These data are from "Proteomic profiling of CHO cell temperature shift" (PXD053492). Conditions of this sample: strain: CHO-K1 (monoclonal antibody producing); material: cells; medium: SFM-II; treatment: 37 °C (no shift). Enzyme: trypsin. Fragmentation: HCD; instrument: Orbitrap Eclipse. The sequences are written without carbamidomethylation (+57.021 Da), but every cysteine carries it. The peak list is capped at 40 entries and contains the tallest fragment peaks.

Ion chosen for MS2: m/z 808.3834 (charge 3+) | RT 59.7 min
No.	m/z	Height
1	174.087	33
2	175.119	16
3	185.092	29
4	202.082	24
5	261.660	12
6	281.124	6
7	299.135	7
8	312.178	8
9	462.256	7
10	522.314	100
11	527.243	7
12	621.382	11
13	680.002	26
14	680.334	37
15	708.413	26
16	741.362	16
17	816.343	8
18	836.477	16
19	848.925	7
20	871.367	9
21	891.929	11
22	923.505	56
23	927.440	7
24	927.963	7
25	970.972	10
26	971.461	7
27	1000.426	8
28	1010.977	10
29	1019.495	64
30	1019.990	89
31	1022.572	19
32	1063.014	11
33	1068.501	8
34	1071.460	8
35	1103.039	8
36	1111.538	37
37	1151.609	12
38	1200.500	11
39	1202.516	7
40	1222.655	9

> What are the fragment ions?
174.09 [a2] | 175.12 [y1] | 185.09 [int. SP] | 202.08 [b2] | 261.66 [y4^2] | 281.12 [b3-H2O] | 299.14 [b3] | 312.18 [y2] | 462.26 [y8^2] | 522.31 [y4] | 527.24 [int. PSPSAS] | 621.38 [y5] | 708.41 [y6] | 741.36 [y21^3] | 836.48 [y7] | 891.93 [y16^2] | 923.51 [y8] | 970.97 [y18^2] | 1010.98 [y19-NH3^2] | 1019.50 [y19^2] | 1019.99 [y19^2 M+1] | 1022.57 [y9] | 1063.01 [y20^2] | 1111.54 [y21^2] | 1151.61 [y10] | 1222.66 [y11]

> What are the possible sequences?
{"NSPSPSASSQEEAEVSQSVPLHR": 0.99}